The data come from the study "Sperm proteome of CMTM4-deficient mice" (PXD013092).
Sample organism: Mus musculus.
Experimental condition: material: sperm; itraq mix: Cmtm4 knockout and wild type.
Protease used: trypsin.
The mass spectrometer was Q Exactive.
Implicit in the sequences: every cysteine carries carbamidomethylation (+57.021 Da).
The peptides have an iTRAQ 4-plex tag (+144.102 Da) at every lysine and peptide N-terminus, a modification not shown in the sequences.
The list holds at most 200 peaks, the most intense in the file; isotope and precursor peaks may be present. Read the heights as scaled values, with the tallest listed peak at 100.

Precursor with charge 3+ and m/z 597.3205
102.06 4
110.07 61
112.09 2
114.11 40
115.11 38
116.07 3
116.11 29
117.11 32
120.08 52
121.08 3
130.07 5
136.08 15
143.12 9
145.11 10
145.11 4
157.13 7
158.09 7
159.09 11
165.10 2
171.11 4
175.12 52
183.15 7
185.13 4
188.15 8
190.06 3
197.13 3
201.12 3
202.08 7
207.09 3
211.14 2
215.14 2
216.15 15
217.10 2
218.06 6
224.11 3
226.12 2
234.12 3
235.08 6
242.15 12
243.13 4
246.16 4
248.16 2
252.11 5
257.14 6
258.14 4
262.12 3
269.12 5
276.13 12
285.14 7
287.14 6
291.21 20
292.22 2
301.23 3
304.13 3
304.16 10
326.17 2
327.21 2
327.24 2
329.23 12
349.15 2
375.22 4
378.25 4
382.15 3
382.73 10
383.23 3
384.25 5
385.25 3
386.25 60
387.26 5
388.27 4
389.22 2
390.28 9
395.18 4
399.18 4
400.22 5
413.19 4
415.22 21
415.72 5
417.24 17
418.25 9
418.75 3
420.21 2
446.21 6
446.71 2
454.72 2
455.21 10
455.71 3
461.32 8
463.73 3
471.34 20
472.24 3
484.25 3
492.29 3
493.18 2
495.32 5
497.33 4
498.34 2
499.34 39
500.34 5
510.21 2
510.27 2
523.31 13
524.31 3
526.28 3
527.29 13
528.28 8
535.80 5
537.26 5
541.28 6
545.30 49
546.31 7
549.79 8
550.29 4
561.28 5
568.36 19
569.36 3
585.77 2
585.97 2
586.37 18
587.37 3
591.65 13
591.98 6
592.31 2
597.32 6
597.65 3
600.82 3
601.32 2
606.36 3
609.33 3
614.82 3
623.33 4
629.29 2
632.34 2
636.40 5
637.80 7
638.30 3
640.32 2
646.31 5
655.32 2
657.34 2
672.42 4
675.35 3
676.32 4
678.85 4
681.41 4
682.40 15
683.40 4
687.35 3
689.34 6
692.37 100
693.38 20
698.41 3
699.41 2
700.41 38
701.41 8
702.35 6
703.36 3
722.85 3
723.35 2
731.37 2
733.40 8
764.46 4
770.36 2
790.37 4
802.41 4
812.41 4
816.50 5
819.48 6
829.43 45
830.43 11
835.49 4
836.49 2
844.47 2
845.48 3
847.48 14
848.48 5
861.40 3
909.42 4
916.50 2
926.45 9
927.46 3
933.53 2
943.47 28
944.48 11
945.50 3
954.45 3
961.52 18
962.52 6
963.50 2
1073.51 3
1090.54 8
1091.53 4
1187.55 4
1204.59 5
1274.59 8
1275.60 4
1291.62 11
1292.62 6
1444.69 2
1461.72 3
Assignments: 102.06 (Imm-E); 110.07 (Imm-H); 112.09 (Imm-R-NH3); 114.11 (tag reporter); 115.11 (tag reporter); 116.11 (tag reporter); 117.11 (tag reporter); 120.08 (Imm-F); 121.08 (Imm-F M+1); 143.12 (LG-CO internal); 145.11 (whole tag); 158.09 (y1-NH3+); 171.11 (LG internal); 175.12 (y1+); 188.15 (a1+); 201.12 (IS internal); 202.08 (SN internal); 215.14 (IE-CO internal); 216.15 (b1+); 224.11 (NH-CO internal); 234.12 (NF-CO internal); 242.15 (QI internal); 243.13 (IE internal); 252.11 (NH internal); 257.14 (HF-CO internal); 258.14 (GIS internal); 262.12 (NF internal); 276.13 (FQ internal); 285.14 (HF internal); 287.14 (y2-NH3+); 301.23 (a2+); 304.16 (y2+); 329.23 (b2+); 349.15 (SNF internal); 386.25 (b3+); 387.26 (b3+ M+1); 389.22 (FQI internal); 399.18 (FNH internal); 400.22 (y3-NH3+); 413.19 (HFQ internal); 415.22 (y6++); 415.72 (y6++ M+1); 417.24 (y3+); 418.25 (y3+ M+1); 463.73 (y7-NH3++); 471.34 (a4+); 472.24 (y7++); 499.34 (b4+); 500.34 (b4+ M+1); 526.28 (HFQI internal); 527.29 (y4-H2O+); 528.28 (y4-NH3+); 537.26 (y8-NH3++); 541.28 (b9-NH3++); 545.30 (y4+); 546.31 (y4+ M+1); 549.79 (b9++); 550.29 (b9++ M+1); 568.36 (b5-H2O+); 569.36 (b5-H2O+ M+1); 586.37 (b5+); 587.37 (b5+ M+1); 591.65 (precursor-NH3+++); 591.98 (precursor-NH3+++ M+1); 592.31 (precursor-NH3+++ M+2); 597.32 (precursor+++); 597.65 (precursor+++ M+1); 614.82 (b10-NH3++); 623.33 (b10++); 637.80 (y10-NH3++); 638.30 (y10-NH3++ M+1); 646.31 (y10++); 672.42 (a6+); 675.35 (y5-NH3+); 678.85 (b11-NH3++); 682.40 (b6-H2O+); 683.40 (b6-H2O+ M+1); 687.35 (b11++); 692.37 (y5+); 693.38 (y5+ M+1); 700.41 (b6+); 701.41 (b6+ M+1); 722.85 (y12-NH3++); 723.35 (y12-NH3++ M+1); 731.37 (y12++); 812.41 (y6-NH3+); 819.48 (a7+); 829.43 (y6+); 830.43 (y6+ M+1); 847.48 (b7+); 848.48 (b7+ M+1); 926.45 (y7-NH3+); 927.46 (y7-NH3+ M+1); 933.53 (a8+); 943.47 (y7+); 944.48 (y7+ M+1); 961.52 (b8+); 962.52 (b8+ M+1); 1073.51 (y8-NH3+); 1090.54 (y8+); 1091.53 (y8+ M+1); 1187.55 (y9-NH3+); 1204.59 (y9+); 1274.59 (y10-NH3+); 1275.60 (y10-NH3+ M+1); 1291.62 (y10+); 1292.62 (y10+ M+1); 1444.69 (y12-NH3+); 1461.72 (y12+)
Candidates:
- ALGISNFNHFQIER, probability 0.99
Chemical formula: C78[13C]3H124N23[15N]O22
Bond coverage: 13 of 13
Protein match: Aldo-keto reductase family 1 member B7 (Akr1b7, P21300)
Position in protein: 156-169